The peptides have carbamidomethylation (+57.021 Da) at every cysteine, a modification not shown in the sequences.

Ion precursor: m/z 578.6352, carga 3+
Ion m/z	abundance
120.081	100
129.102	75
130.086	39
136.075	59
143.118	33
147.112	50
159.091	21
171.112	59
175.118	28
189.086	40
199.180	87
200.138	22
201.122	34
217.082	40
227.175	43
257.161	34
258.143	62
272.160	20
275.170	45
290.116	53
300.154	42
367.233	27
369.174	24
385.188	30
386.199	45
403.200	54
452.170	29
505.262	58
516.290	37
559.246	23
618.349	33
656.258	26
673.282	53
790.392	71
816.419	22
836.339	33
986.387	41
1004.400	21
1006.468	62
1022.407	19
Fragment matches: y1 (147.112) | y2 (275.170) | y4 (505.262) | y5 (618.349) | y7 (790.392) | y9 (1006.468) | b2 (227.175) | b5 (516.290) | y1-H2O (129.102) | y1-NH3 (130.086) | y2-H2O (257.161) | y2-NH3 (258.143) | y3-H2O (386.199) | b4-H2O (367.233) | a2 (199.180) | internal LSA (272.160) | internal SAM (290.116) | internal LSAM (403.200)
Hits:
1) LLSAMLVSEGDLTEQK | 0.99
Formula: C74H128N18O27S | Calculated monoisotopic mass: 1732.8917 Da | Backbone bonds with an ion: 8 of 15 | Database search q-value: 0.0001 | Organism: Mus musculus | Residues whose order the peaks leave open: S3-M5, L6-V7, S8-E9, G10-D11, T13-E14

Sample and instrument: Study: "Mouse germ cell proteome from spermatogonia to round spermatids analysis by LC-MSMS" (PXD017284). Biological source: Mus musculus. Recorded for this sample: material: male germ cells; fraction: fraction 2. Proteins were subjected to digestion with trypsin. MS instrument: Q Exactive HF | fragmentation: HCD.